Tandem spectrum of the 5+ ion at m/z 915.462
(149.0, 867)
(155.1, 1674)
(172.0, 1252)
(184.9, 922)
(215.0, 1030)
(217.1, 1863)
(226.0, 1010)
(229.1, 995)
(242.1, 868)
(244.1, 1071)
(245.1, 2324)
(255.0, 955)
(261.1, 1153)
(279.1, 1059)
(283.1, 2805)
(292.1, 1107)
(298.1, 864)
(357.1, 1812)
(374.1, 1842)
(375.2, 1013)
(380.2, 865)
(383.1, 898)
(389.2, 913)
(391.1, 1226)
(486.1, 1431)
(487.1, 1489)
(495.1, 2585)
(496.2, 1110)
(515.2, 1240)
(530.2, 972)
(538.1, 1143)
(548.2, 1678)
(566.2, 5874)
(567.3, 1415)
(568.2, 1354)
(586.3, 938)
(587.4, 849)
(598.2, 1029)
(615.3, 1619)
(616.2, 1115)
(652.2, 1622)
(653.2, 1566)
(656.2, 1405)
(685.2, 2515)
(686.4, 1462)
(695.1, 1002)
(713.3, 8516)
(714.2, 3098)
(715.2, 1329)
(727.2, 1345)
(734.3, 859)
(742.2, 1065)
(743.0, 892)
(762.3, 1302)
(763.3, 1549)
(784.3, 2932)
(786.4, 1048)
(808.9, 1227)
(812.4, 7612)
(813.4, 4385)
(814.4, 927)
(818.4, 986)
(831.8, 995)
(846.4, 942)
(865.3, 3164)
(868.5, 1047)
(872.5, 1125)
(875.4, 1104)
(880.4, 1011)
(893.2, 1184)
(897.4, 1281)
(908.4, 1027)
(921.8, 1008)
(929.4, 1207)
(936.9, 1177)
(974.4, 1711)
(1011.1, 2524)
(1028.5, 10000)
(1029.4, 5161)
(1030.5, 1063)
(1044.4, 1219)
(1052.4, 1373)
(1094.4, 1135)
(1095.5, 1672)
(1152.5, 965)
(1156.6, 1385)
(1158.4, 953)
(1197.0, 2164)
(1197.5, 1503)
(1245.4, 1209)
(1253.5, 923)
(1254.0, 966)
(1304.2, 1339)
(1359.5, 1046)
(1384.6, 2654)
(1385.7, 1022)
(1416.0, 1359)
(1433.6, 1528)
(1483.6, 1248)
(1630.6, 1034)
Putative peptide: [+27.9949]-LHTDAFVPGQPFELQFLVLENEYQVFVNNKPIC[+57.0215]QFAHR
How sure: 85%
Mods: formylation on the N-terminus and carbamidomethylation on C33 | Elemental formula: C212H310N54O58S | Calculated monoisotopic mass: 4572.2689 Da | Matched intensity: 43% | Cleavages seen: 16 of 37 | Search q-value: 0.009
Marked peaks: 1028.5 is y8, 713.3 is b6, 812.4 is b7, 566.2 is b5, 1029.4 is y8 13C, 813.4 is b7 13C, 865.3 is y14++, 714.2 is b6 13C, 1384.6 is y11, 495.1 is b4, 1011.1 is y16++, 1197.0 is y19++, 357.1 is b6++, 567.3 is b5 13C, 1156.6 is y9, 261.1 is b2-H2O, 496.2 is b4 13C, 279.1 is b2, 1385.7 is y11 13C, 818.4 is y6, 530.2 is y4, 1253.5 is y20++ or y10-NH3, 383.1 is y3, 380.2 is b3, 734.3 is b13++

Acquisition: Enzyme used for proteolysis: trypsin. Fragmentation: HCD. Low-resolution MS/MS; allow 0.5 m/z on fragment masses.